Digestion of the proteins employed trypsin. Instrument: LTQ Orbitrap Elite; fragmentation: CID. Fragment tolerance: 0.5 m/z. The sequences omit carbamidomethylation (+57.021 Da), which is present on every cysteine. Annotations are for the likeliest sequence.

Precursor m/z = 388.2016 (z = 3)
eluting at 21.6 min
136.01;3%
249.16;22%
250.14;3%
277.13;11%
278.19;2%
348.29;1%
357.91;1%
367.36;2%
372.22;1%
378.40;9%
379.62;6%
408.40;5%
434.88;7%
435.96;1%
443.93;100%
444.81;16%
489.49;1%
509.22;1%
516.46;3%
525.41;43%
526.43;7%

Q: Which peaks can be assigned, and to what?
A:
y6^2+ 408.40
y7^2+ +A 443.93
y8^2+ +Y 525.41
b2 +LY 277.13
y7-H2O^2+ 434.88
y8-H2O^2+ 516.46
a2 249.16
Imm-Y 136.01

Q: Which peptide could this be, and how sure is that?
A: LYATMEK(+42.01)HK - 85% / LYATMEKHK(+42.01) - 10%